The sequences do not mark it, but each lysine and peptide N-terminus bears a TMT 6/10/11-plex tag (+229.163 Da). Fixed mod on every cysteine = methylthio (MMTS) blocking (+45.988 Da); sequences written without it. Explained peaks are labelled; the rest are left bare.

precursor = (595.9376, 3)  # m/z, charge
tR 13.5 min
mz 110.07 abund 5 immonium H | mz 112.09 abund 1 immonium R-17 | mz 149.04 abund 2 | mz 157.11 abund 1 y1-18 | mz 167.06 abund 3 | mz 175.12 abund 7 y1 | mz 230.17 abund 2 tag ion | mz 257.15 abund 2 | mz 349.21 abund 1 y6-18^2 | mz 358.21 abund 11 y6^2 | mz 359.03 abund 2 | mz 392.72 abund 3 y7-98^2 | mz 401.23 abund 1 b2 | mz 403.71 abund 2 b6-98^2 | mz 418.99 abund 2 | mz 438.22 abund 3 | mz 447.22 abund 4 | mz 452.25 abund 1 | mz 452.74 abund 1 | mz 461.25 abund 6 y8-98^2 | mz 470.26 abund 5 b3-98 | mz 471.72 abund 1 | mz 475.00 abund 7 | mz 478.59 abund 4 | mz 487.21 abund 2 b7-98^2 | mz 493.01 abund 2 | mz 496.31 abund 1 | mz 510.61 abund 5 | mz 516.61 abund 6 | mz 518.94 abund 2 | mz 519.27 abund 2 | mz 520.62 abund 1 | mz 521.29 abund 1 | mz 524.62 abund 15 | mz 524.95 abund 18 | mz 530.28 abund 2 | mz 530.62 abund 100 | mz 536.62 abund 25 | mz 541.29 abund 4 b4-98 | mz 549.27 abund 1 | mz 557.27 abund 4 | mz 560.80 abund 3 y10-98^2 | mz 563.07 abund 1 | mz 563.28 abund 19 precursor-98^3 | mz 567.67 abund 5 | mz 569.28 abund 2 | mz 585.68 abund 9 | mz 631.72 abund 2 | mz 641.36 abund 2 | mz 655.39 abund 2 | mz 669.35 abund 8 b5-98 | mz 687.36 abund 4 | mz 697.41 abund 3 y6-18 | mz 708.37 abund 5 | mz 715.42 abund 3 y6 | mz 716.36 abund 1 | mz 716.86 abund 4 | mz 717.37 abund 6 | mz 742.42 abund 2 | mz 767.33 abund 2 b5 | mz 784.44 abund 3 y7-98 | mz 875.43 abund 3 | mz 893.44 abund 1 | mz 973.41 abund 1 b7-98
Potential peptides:
  GNS[Phospho]AQHS[Phospho]PSSLRR	more likely than not
  GNS[Phospho]AQHSPSS[Phospho]LRR	less likely
  GNS[Phospho]AQHSPS[Phospho]SLRR	less likely
The fragments leave the site open.
Neutral mass: 1784.791 Da

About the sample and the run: The sample was obtained from Mus musculus. Experimental condition: strain: C57BL/6J; material: quadriceps muscle; extract: TiO2 phosphopeptide enrichment (acetyl-lysine flow-through); sex: female; mixed groups: young, aged, aged + Corylin, pooled reference. Digestion enzyme: trypsin. Mass spectrometer: Orbitrap Fusion Lumos.